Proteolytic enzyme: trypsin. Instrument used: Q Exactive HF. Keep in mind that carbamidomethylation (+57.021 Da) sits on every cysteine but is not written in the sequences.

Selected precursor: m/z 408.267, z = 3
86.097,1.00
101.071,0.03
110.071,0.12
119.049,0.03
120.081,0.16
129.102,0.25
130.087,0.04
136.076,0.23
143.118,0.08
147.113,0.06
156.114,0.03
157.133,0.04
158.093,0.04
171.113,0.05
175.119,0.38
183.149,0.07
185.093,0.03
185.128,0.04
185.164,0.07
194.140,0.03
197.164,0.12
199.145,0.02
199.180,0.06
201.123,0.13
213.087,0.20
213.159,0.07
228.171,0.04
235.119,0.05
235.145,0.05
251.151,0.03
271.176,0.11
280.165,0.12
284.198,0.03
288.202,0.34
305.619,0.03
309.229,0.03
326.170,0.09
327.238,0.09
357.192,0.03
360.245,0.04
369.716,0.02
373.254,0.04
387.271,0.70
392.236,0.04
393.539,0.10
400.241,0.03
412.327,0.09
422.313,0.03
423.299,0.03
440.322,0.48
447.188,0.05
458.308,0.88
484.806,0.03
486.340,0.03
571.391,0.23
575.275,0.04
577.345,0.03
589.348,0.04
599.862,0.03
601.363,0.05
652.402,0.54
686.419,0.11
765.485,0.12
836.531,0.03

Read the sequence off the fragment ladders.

The precursor m/z of 408.267 at charge 3+ translates to a neutral mass of 1221.779 Da.

y-ion series, C-terminus onward, starting at 19.018 (water plus a proton):
y1 175.119: +156.101 = R
y2 288.202: +113.083 = L/I
y3 387.271: +99.069 = V
y4 458.308: +71.037 = A
y5 571.391: +113.083 = L/I
y6 686.419: +115.028 = D
The whole peptide (MH+) lies 536.37 above the last y ion, matching unidentified residues

b ions: N-terminus first, starting mass one proton (1.007):
b2 228.171: +227.164 = a gap that may be K + V (this step gives no order)
b3 327.238: +99.067 = V
b4 440.322: +113.084 = L/I
b6 652.402: +212.080 = a gap that may be D + P (this step gives no order)
b7 765.485: +113.083 = L/I

Joining the ladders at b 440.322 and y 686.419: 97.05 = P

So far the sequence reads [227.164]VLPDLAVLR, with masses in place of the unread parts. Read L as L or I.

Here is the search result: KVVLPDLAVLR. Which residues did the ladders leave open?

The gap of 227.164 is KV, calculated 227.163.
Whole peptide: calculated 1221.781 Da, measured 1221.779.

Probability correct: 99%
Peak assignments: imm L/I 86.097; y4+ 458.308; y3+ 387.271; b6+ 652.402; b4+ 440.322; y1+ 175.119; y2+ 288.202; y5+ 571.391; PD internal 213.087; b7+ 765.485; y6+ 686.419; y2-NH3+ 271.176; a4+ 412.327; LPD internal 326.170; b3+ 327.238; AV-CO internal 143.118; VL-CO internal 185.164; VL internal 213.159; AV internal 171.113; LA-CO internal 157.133; LA internal 185.128; y1-NH3+ 158.093; y7++ 392.236; b2+ 228.171; b4-NH3+ 423.299; y3++ 194.140; PD-CO internal 185.093; LAV internal 284.198; b4-H2O+ 422.313; b3-H2O+ 309.229; VV internal 199.145